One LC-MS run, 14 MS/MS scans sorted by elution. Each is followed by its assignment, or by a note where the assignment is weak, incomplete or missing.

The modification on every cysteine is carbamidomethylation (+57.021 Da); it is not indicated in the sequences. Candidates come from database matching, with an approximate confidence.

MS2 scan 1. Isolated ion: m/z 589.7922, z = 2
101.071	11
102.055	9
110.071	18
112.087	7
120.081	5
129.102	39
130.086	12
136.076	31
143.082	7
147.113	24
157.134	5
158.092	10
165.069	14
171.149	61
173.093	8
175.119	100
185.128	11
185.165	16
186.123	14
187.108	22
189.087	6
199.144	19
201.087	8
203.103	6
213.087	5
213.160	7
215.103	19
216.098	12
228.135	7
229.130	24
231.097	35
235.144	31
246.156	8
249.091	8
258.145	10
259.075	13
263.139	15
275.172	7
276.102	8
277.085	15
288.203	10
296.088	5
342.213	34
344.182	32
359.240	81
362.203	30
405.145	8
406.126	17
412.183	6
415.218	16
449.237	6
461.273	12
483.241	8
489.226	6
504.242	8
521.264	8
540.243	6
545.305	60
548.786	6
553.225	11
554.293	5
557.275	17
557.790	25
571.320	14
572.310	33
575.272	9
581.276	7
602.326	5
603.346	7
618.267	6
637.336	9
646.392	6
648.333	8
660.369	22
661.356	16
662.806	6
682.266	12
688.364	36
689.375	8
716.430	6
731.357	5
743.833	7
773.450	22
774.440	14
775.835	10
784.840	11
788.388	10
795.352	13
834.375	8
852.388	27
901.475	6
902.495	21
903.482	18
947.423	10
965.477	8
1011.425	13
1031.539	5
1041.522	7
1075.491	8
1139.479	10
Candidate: M(+15.99)Q(+0.98)ELAQVSQK
Match confidence: highly likely, 95%
Ions assigned: 101.07: imm Q; 102.06: imm E; 129.10: y1-18; 130.09: y1-17; 147.11: y1; 213.09: b2-64; 249.09: a2; 258.15: y2-17; 259.08: b2-18; 275.17: y2; 277.09: b2; 362.20: y3; 406.13: b3; 461.27: y4; 557.79: parent-64(2+); 571.32: y5-18; 572.31: y5-17; 581.28: parent-17(2+); 660.37: y6; 773.45: y7; 902.50: y8; 1031.54: y9

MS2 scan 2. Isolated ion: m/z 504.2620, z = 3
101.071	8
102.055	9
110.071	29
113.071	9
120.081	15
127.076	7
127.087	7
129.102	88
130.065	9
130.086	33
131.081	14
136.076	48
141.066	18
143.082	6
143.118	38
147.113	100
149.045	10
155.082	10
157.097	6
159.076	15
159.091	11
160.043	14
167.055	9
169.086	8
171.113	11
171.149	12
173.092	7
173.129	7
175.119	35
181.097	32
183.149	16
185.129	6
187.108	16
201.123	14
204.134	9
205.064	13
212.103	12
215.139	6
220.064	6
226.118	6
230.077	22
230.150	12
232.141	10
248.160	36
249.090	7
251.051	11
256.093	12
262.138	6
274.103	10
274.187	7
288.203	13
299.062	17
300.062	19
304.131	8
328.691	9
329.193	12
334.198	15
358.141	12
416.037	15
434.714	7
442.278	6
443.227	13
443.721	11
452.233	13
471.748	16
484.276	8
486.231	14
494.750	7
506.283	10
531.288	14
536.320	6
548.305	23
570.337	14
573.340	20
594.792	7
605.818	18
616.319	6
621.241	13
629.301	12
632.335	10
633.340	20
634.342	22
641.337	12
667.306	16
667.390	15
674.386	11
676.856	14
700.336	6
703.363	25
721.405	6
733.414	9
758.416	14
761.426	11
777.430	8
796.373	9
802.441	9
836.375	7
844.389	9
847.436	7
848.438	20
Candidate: GTAADGASGPGALPGRR
Match confidence: highly likely, 90%
Ions assigned: 131.08: a2; 141.07: b2-18; 159.08: b2; 175.12: y1; 212.10: b3-18; 484.28: y10(2+); 548.31: y12(2+); 605.82: y13(2+); 632.34: y14-18(2+); 641.34: y14(2+); 676.86: y15(2+)

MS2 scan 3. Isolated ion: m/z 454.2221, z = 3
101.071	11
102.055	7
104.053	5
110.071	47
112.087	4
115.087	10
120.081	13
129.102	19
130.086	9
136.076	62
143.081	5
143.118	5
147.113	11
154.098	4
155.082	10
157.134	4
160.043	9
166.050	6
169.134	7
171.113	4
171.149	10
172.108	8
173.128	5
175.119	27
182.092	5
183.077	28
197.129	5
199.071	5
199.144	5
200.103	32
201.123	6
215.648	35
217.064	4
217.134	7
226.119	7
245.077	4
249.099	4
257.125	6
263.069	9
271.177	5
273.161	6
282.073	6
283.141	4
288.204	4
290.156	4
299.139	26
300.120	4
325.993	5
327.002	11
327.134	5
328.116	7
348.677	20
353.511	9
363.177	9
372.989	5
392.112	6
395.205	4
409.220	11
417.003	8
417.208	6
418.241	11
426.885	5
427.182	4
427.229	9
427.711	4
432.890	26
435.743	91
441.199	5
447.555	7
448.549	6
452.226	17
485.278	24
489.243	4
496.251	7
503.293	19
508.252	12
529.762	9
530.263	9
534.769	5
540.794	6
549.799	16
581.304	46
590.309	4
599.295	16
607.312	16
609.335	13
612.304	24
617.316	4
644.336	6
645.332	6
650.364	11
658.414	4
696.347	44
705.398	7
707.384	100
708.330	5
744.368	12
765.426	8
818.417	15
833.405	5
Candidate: QATPEHPFGYGR isolated at M+1
Match confidence: highly likely, 95%
Ions assigned: 101.07: a1; 102.06: imm E; 110.07: imm H; 112.09: imm R-17; 120.08: imm F; 136.08: imm Y; 172.11: a2; 175.12: y1; 182.09: b2-18; 183.08: b2-17; 200.10: b2; 283.14: b3-18; 348.68: y6(2+); 395.21: y3; 417.21: y7(2+); 452.23: y4; 599.30: y5; 696.35: y6; 833.41: y7

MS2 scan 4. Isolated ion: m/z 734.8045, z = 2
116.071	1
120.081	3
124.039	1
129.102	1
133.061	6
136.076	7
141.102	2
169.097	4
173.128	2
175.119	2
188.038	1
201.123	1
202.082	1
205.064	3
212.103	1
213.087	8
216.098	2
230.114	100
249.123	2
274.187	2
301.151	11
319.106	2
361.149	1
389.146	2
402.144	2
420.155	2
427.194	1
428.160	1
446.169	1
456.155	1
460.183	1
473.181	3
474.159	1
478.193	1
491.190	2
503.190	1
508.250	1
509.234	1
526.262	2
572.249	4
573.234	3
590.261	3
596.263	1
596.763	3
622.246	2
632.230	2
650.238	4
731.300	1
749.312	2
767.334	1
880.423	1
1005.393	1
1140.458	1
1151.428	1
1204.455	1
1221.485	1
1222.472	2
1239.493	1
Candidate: GM(+15.99)NTAVGDEGGYAPN
Match confidence: almost certain, 99%
Ions assigned: 133.06: y1; 136.08: imm Y; 141.10: internal AP-28; 169.10: internal AP; 205.06: b2; 212.10: y2-18; 213.09: y2-17; 216.10: internal NT; 230.11: y2; 301.15: y3; 319.11: b3; 402.14: b4-18; 420.16: b4; 427.19: b5-64; 473.18: b5-18; 491.19: b5; 526.26: b6-64; 572.25: b6-18; 573.23: b6-17; 590.26: b6; 1005.39: b11; 1151.43: b12-17; 1221.49: b13-18; 1222.47: b13-17; 1239.49: b13

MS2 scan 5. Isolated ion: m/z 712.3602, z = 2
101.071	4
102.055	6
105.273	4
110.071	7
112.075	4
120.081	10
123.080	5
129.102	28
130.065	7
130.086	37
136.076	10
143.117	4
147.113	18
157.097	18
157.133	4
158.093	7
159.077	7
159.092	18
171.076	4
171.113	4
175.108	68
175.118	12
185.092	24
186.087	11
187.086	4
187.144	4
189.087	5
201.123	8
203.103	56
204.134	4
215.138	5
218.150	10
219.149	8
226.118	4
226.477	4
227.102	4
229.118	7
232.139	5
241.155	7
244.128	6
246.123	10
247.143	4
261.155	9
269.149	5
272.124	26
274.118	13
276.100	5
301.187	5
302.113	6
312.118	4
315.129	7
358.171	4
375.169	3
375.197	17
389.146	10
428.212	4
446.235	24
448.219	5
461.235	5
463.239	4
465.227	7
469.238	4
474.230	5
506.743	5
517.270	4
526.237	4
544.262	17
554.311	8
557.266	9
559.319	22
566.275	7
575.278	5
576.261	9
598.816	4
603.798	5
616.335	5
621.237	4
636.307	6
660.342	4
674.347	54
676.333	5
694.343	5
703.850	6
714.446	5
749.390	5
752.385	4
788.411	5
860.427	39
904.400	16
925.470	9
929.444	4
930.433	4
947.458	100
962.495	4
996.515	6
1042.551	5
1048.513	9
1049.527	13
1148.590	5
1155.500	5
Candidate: NAELAHLVN(+0.98)NEAK
Match confidence: more likely than not, 70%
Other candidates: NAELAHLVNN(+0.98)EAK (less likely, 10%); something unlisted (less likely, 20%)
The doubt is over which residue is modified.
Ions assigned, taking the likeliest candidate: 102.06: imm E; 110.07: imm H; 129.10: y1-18; 130.09: y1-17; 147.11: y1; 158.09: a2; 186.09: b2; 201.12: y2-17; 218.15: y2; 315.13: b3; 375.20: b7(2+); 428.21: b4; 461.24: y4; 463.24: y8(2+); 576.26: y5; 636.31: b6; 703.85: parent-17(2+); 749.39: b7; 788.41: y7; 925.47: y8; 996.52: y9

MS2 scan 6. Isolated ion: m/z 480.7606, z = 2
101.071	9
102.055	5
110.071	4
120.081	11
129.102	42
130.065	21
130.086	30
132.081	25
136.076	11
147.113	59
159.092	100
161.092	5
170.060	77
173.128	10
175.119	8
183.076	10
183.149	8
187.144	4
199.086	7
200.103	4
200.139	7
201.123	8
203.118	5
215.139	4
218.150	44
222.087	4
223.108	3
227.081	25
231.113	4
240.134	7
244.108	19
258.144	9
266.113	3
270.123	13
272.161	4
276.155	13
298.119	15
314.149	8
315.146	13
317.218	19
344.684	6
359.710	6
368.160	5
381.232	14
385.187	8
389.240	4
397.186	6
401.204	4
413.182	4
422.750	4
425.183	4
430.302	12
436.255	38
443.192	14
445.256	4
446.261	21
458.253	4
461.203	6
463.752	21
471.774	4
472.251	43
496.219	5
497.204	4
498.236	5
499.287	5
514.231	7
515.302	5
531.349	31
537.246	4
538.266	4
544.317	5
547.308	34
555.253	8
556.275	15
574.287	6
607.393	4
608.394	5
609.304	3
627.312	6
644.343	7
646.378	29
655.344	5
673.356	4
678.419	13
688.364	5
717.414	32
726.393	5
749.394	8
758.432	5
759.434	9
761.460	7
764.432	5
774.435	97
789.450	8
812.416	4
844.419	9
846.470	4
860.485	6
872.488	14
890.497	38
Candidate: WGAVTGLEK
Match confidence: almost certain, 99%
Ions assigned: 102.06: imm E; 129.10: y1-18; 130.09: y1-17; 147.11: y1; 159.09: imm W; 244.11: b2; 258.14: y2-18; 272.16: internal AVT; 276.16: y2; 315.15: b3; 389.24: y3; 401.20: internal TGLE; 446.26: y4; 472.25: parent-17(2+); 547.31: y5; 646.38: y6; 717.41: y7; 774.44: y8

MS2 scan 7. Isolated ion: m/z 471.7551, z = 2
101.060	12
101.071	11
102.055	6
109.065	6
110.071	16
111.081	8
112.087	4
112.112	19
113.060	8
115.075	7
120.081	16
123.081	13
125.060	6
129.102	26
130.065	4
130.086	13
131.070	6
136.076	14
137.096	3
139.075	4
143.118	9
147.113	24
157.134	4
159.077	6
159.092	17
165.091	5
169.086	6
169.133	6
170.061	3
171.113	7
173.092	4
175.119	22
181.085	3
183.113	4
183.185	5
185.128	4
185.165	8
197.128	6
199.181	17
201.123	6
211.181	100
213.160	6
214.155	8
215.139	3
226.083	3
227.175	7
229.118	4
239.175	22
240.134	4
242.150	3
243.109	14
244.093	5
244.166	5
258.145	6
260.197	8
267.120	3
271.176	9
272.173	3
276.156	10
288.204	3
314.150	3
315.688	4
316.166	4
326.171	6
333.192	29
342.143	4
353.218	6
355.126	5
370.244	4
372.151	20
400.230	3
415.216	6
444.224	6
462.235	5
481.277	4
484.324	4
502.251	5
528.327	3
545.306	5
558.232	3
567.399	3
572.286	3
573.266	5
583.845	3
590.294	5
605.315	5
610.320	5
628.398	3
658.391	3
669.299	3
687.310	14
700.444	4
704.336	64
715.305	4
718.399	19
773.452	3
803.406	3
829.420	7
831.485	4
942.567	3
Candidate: (+26.02)-LVNQEWK
Match confidence: more likely than not, 80%
Other candidates: something unlisted (less likely, 20%)
Ions assigned: 101.07: imm Q; 102.06: imm E; 112.11: a1; 129.10: y1-18; 130.09: y1-17; 147.11: y1; 159.09: imm W; 211.18: a2; 239.18: b2; 316.17: y2-17; 333.19: y2; 353.22: b3; 372.15: internal NQE; 444.22: y3-18; 462.24: y3; 481.28: b4; 558.23: internal NQEW; 572.29: y4-18; 573.27: y4-17; 590.29: y4; 610.32: b5; 687.31: y5-17; 704.34: y5; 803.41: y6

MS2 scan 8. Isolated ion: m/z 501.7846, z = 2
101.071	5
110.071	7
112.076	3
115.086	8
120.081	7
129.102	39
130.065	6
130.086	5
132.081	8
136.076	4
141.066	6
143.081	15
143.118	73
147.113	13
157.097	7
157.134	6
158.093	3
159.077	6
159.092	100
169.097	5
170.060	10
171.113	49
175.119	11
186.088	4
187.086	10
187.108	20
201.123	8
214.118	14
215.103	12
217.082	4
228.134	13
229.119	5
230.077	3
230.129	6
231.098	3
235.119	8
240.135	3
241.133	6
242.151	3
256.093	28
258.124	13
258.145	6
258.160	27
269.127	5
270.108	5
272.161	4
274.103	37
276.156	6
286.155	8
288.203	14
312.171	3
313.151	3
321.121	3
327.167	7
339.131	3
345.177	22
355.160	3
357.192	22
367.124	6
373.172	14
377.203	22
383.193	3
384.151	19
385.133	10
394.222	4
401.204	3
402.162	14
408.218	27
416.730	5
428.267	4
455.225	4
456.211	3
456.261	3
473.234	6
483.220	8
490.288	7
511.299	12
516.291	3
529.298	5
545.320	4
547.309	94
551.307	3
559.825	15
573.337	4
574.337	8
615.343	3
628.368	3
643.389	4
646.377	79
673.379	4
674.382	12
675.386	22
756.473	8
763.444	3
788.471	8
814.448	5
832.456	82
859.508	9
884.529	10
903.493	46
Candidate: VAWVGLTEK
Match confidence: almost certain, 99%
Ions assigned: 129.10: y1-18; 130.09: y1-17; 143.12: a2; 147.11: y1; 157.10: internal VG; 159.09: imm W; 171.11: b2; 230.13: internal AW-28; 231.10: internal TE; 258.12: internal AW; 258.15: y2-18; 258.16: internal WV-28; 272.16: internal GLT; 276.16: y2; 286.16: internal WV; 357.19: b3; 377.20: y3; 401.20: internal GLTE; 408.22: y7-17(2+); 416.73: y7(2+); 428.27: a4; 456.26: b4; 490.29: y4; 529.30: y5-18; 547.31: y5; 628.37: y6-18; 646.38: y6; 814.45: y7-18; 832.46: y7; 903.49: y8

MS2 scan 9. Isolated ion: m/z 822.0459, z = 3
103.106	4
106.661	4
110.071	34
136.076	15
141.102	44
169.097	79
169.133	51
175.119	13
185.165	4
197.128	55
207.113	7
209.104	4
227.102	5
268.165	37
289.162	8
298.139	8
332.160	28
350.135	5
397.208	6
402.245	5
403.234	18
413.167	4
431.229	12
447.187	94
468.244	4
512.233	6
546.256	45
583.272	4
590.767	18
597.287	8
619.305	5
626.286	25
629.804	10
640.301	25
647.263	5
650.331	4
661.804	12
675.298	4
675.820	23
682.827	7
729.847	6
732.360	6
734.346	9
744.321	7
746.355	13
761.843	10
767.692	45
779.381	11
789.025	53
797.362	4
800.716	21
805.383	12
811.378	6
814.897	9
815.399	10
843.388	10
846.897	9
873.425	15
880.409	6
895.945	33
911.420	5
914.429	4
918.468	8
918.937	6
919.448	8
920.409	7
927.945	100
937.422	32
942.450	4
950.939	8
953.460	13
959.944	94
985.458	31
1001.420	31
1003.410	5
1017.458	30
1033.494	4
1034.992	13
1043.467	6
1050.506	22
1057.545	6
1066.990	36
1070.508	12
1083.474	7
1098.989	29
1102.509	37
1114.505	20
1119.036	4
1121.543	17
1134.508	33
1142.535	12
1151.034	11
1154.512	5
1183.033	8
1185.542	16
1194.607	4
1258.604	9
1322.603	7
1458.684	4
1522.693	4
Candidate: VPAYDPEAVAEHAIGM(+15.99)M(+31.99)MTLNR
Match confidence: about even, 40%
Other candidates: VPAYDPEAVAEHAIGM(+15.99)MM(+31.99)TLNR (about even, 40%); something unlisted (less likely, 20%)
The doubt is over which residue is modified.
Ions assigned, taking the likeliest candidate: 110.07: imm H; 136.08: imm Y; 169.13: a2; 175.12: y1; 197.13: b2; 268.17: b3; 289.16: y2; 298.14: internal PEA; 332.16: internal PAY; 350.14: internal AYD; 397.21: internal PEAV; 402.25: y3; 403.23: a4; 413.17: internal DPEA; 431.23: b4; 447.19: internal PAYD; 468.24: internal PEAVA; 546.26: b5; 597.29: internal PEAVAE; 629.80: y11-64(2+); 640.30: b12(2+); 661.80: y11(2+); 675.82: b13(2+); 729.85: y13-64(2+); 732.36: b14(2+); 761.84: y13(2+); 779.38: y14-64(2+); 789.03: y21(3+); 797.36: y6; 800.72: parent-64(3+); 811.38: y14(2+); 814.90: y15-64(2+); 815.40: a8; 843.39: b8; 846.90: y15(2+); 911.42: y16(2+); 927.95: y17-64(2+); 937.42: y8-64; 942.45: b9; 950.94: y17-18(2+); 959.94: y17(2+); 985.46: y18-64(2+); 1001.42: y8; 1017.46: y18(2+); 1050.51: y9-64; 1066.99: y19-64(2+); 1098.99: y19(2+); 1102.51: y20-64(2+); 1114.51: y9; 1121.54: y10-64; 1134.51: y20(2+); 1142.54: b11; 1151.03: y21-64(2+); 1183.03: y21(2+); 1185.54: y10; 1258.60: y11-64; 1322.60: y11; 1458.68: y13-64; 1522.69: y13

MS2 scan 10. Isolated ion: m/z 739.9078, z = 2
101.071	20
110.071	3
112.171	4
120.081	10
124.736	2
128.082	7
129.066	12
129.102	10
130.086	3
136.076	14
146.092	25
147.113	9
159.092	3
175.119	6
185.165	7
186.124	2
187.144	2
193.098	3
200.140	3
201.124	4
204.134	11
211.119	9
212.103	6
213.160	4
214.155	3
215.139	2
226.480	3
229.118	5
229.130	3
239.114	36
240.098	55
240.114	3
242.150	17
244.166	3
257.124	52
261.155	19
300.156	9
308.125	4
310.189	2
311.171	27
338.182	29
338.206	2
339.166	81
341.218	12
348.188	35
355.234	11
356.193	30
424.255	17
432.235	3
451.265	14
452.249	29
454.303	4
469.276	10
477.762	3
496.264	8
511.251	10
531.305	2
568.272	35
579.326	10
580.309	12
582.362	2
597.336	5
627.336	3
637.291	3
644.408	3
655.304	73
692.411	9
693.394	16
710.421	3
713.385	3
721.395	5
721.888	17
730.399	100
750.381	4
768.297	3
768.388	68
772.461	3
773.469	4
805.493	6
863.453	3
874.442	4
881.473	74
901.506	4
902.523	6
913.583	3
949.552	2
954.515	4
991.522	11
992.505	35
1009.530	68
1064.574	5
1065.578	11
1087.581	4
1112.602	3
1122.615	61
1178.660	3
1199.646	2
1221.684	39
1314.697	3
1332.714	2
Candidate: QQVIQLLSGYSGGK isolated at M+1
Match confidence: almost certain, 99%
Ions assigned: 101.07: a1; 129.10: y1-18; 130.09: y1-17; 136.08: imm Y; 147.11: y1; 185.17: internal VI-28; 186.12: y2-18; 201.12: internal LS; 204.13: y2; 213.16: internal VI; 214.16: internal IQ-28; 229.13: a2; 239.11: b2-18; 240.10: b2-17; 242.15: internal IQ; 257.12: b2; 261.16: y3; 308.13: internal SGY; 338.18: b3-18; 339.17: b3-17; 341.22: internal QVI; 348.19: y4; 355.23: internal IQL; 356.19: b3; 432.24: y9-18(2+); 451.27: b4-18; 452.25: b4-17; 454.30: internal VIQL; 469.28: b4; 496.26: y10-18(2+); 511.25: y5; 568.27: y6; 579.33: b5-18; 580.31: b5-17; 597.34: b5; 637.29: y7-18; 655.30: y7; 692.41: b6-18; 693.39: b6-17; 710.42: b6; 730.40: parent-18(2+); 750.38: y8-18; 768.39: y8; 805.49: b7-18; 881.47: y9; 949.55: b9-18; 991.52: y10-18; 992.51: y10-17; 1009.53: y10; 1112.60: b10-18; 1122.62: y11; 1199.65: b11-18; 1221.68: y12; 1332.71: y13-17

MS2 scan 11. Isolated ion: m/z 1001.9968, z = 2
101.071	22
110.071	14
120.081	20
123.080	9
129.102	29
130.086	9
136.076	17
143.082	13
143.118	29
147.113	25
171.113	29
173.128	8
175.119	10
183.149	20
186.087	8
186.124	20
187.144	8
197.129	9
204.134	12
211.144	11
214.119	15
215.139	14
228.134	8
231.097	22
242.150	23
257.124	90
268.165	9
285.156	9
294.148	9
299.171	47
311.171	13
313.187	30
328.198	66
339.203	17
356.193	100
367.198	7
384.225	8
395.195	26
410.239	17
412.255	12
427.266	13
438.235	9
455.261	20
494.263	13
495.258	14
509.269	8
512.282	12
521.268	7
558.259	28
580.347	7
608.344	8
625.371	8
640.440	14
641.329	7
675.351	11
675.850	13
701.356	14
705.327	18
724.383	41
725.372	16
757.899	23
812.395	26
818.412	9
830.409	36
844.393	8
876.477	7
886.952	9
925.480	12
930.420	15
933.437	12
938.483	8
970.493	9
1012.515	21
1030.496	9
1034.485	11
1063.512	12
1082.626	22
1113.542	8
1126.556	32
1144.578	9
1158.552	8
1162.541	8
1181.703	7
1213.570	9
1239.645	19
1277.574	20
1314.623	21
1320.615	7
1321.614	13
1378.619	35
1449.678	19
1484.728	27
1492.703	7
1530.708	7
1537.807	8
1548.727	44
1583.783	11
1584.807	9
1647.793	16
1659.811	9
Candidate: AANVVGLTDQTDLFYTM(+15.99)K
Match confidence: almost certain, 99%
Ions assigned: 101.07: imm Q; 120.08: imm F; 129.10: y1-18; 130.09: y1-17; 136.08: imm Y; 143.08: b2; 147.11: y1; 257.12: b3; 285.16: internal ANV; 294.15: y2; 313.19: internal NVV; 328.20: a4; 356.19: b4; 384.23: internal ANVV; 395.20: y3; 427.27: a5; 438.24: b5-17; 455.26: b5; 494.26: y4-64; 495.26: b6-17; 512.28: b6; 558.26: y4; 608.34: b7-17; 625.37: b7; 641.33: y5-64; 705.33: y5; 818.41: y6; 933.44: y7; 970.49: y8-64; 1034.49: y8; 1162.54: y9; 1213.57: y10-64; 1277.57: y10; 1314.62: y11-64; 1378.62: y11; 1484.73: y13-64; 1530.71: y13-18; 1548.73: y13; 1647.79: y14

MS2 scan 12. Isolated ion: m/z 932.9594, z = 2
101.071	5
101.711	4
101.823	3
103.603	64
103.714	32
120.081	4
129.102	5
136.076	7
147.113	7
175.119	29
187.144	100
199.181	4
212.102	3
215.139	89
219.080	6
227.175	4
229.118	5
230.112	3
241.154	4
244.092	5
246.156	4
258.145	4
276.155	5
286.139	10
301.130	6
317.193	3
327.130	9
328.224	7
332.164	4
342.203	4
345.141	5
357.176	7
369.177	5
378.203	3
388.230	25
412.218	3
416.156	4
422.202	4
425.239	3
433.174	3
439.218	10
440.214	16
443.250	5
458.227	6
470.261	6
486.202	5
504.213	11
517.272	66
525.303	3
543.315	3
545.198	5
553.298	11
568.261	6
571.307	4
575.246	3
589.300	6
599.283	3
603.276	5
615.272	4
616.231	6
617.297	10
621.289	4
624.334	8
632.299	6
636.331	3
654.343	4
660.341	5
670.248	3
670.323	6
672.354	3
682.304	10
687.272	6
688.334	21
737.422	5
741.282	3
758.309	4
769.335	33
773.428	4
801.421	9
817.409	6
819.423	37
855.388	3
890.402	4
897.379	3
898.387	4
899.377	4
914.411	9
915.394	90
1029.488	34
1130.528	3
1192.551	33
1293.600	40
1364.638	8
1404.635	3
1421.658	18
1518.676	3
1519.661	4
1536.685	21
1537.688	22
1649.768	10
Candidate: TLLDGATYLFSNEYEK isolated at M+1
Match confidence: almost certain, 99%
Ions assigned: 120.08: imm F; 129.10: y1-18; 136.08: imm Y; 147.11: y1; 187.14: a2; 199.18: internal LL-28; 212.10: internal GAT-18; 215.14: b2; 227.18: internal LL; 229.12: internal LD; 230.11: internal GAT; 244.09: internal NE; 258.15: y2-18; 276.16: y2; 286.14: internal LDG; 328.22: b3; 342.20: internal LLD; 345.14: internal DGAT; 357.18: internal LDGA; 378.20: internal TYL; 425.24: b4-18; 439.22: y3; 443.25: b4; 543.32: a6; 553.30: b6-18; 568.26: y4; 571.31: b6; 654.34: b7-18; 672.35: b7; 682.30: y5; 769.34: y6; 817.41: b8-18; 898.39: y7-18; 899.38: y7-17; 1029.49: y8; 1192.55: y9; 1293.60: y10; 1364.64: y11; 1404.64: y12-17; 1421.66: y12; 1518.68: y13-18; 1519.66: y13-17; 1536.69: y13; 1537.69: y13 M+1; 1649.77: y14

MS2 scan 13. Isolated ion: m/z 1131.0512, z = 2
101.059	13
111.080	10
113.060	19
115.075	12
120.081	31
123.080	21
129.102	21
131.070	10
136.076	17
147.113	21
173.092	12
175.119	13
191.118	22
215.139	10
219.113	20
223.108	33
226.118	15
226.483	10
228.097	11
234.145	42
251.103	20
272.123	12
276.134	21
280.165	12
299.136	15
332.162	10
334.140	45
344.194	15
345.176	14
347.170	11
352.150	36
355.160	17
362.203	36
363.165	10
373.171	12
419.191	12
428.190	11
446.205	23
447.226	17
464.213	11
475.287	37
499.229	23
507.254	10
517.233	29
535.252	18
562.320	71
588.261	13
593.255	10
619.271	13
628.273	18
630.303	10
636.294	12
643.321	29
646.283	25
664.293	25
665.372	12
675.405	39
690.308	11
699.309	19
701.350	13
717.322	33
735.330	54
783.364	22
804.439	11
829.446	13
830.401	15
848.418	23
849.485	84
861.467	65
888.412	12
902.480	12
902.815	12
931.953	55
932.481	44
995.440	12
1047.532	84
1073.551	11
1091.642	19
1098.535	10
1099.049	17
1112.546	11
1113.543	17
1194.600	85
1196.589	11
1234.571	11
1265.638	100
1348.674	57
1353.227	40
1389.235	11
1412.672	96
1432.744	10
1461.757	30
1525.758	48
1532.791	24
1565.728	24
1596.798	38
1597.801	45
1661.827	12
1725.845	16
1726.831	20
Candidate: AFGSTAEAIM(+15.99)AFDAGELSLQSK isolated at M+1
Match confidence: highly likely, 90%
Ions assigned: 120.08: imm F; 129.10: y1-18; 147.11: y1; 173.09: internal TA; 191.12: a2; 219.11: b2; 234.15: y2; 272.12: internal AEA; 276.13: b3; 332.16: internal AIM(+15.99); 334.14: internal AFD; 344.19: y3-18; 345.18: y3-17; 362.20: y3; 363.17: b4; 373.17: internal TAEA; 446.21: b5-18; 464.21: b5; 475.29: y4; 507.25: a6; 535.25: b6; 562.32: y5; 646.28: b7-18; 664.29: b7; 675.41: y6; 717.32: b8-18; 735.33: b8; 804.44: y7; 830.40: b9-18; 848.42: b9; 861.47: y8; 1047.53: y10; 1194.60: y11; 1265.64: y12; 1348.67: y13-64; 1412.67: y13; 1461.76: y14-64; 1525.76: y14; 1532.79: y15-64; 1596.80: y15; 1597.80: y15 M+1; 1661.83: y16-64; 1725.85: y16

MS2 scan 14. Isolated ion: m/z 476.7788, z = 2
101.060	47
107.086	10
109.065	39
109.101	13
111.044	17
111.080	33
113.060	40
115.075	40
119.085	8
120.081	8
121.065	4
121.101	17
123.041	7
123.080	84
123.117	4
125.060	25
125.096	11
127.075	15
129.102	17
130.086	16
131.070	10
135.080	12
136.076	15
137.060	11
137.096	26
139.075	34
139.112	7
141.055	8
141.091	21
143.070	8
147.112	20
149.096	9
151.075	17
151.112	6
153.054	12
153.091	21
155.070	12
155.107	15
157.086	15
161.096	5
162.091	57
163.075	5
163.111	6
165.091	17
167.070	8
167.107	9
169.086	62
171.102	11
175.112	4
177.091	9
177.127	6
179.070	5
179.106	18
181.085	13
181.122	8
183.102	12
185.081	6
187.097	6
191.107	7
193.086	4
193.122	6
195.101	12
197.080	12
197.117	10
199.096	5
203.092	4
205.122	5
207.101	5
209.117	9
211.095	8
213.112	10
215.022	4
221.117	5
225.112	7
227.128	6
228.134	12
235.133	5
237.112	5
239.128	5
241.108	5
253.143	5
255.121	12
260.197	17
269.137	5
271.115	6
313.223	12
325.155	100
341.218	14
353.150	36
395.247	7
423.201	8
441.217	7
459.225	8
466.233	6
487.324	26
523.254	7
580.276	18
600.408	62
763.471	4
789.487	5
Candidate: (+26.02)-YYIGGILK
Match confidence: more likely than not, 65%
Other candidates: (+26.02)-YYIGGLLK (less likely, 20%); something unlisted (less likely, 15%)
Leucine and isoleucine cannot be told apart here.
Ions assigned, taking the likeliest candidate: 129.10: y1-18; 130.09: y1-17; 136.08: imm Y; 147.11: y1; 162.09: a1; 228.13: internal IGG; 260.20: y2; 325.16: a2; 341.22: internal IGGI; 353.15: b2; 466.23: b3; 487.32: y5; 523.25: b4; 580.28: b5; 600.41: y6; 763.47: y7

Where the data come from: Peptides were generated by digestion with trypsin. Precursors were fragmented using HCD; instrument: Orbitrap Exploris 480.